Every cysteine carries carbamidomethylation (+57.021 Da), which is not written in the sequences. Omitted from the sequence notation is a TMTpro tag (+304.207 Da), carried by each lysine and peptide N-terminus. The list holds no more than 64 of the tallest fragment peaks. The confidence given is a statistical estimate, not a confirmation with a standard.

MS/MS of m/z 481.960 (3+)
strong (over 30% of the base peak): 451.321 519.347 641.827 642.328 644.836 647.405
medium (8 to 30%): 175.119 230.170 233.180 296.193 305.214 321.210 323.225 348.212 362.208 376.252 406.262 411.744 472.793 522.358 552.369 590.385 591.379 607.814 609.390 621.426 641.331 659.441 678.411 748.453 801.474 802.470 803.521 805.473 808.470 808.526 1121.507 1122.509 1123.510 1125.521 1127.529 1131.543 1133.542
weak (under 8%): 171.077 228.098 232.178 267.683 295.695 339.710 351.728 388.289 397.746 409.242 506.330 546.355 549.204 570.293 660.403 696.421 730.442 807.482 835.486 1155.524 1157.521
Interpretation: TIAGTSGTK
Certainty: 0.99
Runners-up: none close
Chemical formula: C50[13C]14H112N12[15N]4O20 | Calculated mass: 1442.8590 Da | Intensity explained: 29% | Bonds covered: 8 of 8 | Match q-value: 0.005 | Neutral mass: 1442.858 Da | Termini: one end was not made by the enzyme
Fragment assignments: y1 at 451.32, y2 at 552.37, y3 at 609.39, y4 at 696.42, b1 at 406.26, b2 at 519.35, b3 at 590.39, b4 at 647.41, b5 at 748.45, b6 at 835.49, y2-18^2 at 267.68, y3-18 at 591.38, y3-18^2 at 296.19, y4-18 at 678.41, y4-18^2 at 339.71, b5-18 at 730.44, intact tag at 305.21

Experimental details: The sample derives from Mus musculus. Experimental condition: extract: streptavidin-enriched biotinylated proteins; fraction: fraction 8. The enzyme used for digestion was trypsin. Fragmentation method: HCD.